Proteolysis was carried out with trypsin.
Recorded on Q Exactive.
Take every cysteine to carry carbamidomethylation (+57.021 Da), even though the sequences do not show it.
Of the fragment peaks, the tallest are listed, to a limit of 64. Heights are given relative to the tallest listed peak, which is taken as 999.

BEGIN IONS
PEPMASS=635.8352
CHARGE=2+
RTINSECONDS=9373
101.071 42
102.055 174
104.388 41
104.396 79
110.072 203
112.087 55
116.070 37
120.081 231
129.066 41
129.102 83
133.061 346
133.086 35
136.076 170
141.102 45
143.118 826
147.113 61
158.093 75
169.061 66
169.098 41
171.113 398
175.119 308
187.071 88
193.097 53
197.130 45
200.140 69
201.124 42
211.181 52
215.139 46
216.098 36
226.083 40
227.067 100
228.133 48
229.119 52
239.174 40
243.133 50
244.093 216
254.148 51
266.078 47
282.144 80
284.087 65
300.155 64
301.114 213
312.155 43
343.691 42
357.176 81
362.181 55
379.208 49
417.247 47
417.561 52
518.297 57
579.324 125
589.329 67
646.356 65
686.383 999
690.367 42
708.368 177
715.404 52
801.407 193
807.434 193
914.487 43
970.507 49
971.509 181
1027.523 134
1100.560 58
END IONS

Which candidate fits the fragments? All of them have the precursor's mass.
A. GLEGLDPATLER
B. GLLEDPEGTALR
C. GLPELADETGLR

A, peptide GLEGLDPATLER. How many b and y ions match? 13 for A, 4 for B and 3 for C.

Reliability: 99%
Marked peaks:
102.055  imm E
112.087  imm R-17
141.102  internal PA-28
143.118  a2
158.093  y1-17
169.061  internal EG-18
169.098  internal PA
171.113  b2
175.119  y1
187.071  internal EG
197.130  internal TL-18
201.124  internal LD-28
215.139  internal TL
229.119  internal LD
243.133  internal LE
282.144  b3-18
300.155  b3
343.691  y6^2+
357.176  b4
417.247  y3
518.297  y4
589.329  y5
686.383  y6
801.407  y7
914.487  y8
971.509  y9
1100.560  y10
Further peaks fit a co-eluting peptide: DQGYVETVFGR, 2+, precursor 635.81. Ions: b2 244.093, b3 301.114, y3 379.208, y5 579.324, y6 708.368, y7 807.434, y9 1027.523